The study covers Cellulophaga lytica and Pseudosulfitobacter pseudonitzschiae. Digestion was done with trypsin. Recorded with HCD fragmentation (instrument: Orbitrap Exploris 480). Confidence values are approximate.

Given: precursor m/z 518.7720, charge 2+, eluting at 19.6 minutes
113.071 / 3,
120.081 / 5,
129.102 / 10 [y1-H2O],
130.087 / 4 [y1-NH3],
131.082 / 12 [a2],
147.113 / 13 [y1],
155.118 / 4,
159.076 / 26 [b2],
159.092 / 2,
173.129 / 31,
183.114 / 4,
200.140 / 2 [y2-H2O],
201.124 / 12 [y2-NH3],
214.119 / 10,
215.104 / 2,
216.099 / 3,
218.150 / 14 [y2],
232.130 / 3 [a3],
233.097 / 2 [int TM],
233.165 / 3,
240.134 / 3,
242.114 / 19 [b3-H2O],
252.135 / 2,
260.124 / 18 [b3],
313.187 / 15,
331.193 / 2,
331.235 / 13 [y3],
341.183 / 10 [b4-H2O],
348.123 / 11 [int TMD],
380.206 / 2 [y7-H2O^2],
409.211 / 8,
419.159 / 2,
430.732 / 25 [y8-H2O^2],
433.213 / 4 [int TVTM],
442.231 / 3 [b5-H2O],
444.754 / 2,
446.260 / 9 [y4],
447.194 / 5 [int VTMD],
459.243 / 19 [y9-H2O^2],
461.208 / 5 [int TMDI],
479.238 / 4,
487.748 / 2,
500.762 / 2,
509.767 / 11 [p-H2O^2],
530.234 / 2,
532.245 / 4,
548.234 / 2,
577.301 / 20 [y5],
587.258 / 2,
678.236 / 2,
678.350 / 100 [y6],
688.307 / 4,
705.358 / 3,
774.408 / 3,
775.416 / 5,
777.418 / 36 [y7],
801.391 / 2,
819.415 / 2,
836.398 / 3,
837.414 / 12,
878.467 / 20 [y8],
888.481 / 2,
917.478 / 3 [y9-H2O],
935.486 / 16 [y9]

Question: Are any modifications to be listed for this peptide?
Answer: No modification to report.

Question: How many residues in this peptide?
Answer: Peptide length = 10 residues.

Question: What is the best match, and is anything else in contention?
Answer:
1. TGTVTMDIAK (0.99)

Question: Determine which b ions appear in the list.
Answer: b2 and b3.

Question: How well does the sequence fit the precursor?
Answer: The deviation from the calculated m/z of 518.7708 is +2.3 ppm.

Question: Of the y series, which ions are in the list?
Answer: y1, y2, y3, y4, y5, y6, y7, y8 and y9.